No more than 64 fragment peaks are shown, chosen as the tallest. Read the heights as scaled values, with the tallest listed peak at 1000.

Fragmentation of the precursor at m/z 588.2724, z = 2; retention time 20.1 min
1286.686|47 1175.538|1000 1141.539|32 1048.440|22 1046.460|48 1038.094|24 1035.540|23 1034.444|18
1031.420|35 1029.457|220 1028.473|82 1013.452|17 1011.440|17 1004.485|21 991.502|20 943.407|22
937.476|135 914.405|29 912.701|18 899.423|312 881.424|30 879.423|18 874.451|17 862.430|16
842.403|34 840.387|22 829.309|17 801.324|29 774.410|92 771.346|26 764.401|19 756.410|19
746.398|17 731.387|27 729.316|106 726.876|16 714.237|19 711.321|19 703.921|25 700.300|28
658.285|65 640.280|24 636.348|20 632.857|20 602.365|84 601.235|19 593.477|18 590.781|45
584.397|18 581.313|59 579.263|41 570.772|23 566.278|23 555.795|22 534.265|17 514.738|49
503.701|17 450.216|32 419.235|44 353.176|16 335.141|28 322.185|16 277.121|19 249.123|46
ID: FEGIAC(+57.02)EISK and a sodium ion in place of a proton (+21.982 Da), position not fixed by the fragments, very likely
Source protein: Complement component C9 (C9, P02748) | Precursor neutral mass: 1174.530 Da
Fragment assignments: 249.123 a2, 277.121 b2, 450.216 y8^2, 514.738 y9^2, 579.263 prec-H2O^2, 640.280 y5-H2O, 658.285 y5, 711.321 y6-H2O, 729.316 y6, 801.324 a7, 829.309 b7, 842.403 y7, 881.424 y8-H2O, 899.423 y8, 1011.440 b9-H2O, 1028.473 y9, 1175.538 prec

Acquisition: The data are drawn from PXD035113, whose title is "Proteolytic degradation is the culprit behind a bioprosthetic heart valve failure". The sample derives from Homo sapiens. The study asks which factors drive structural valve deterioration of bioprosthetic heart valves fixed with ethylene glycol diglycidyl ether (EGDE) instead of glutaraldehyde. Proteomes of EGDE-treated bioprosthetic valves explanted because of structural valve deterioration were compared with native aortic valves excised for calcific aortic valve disease. Digested with trypsin. Instrument = maXis.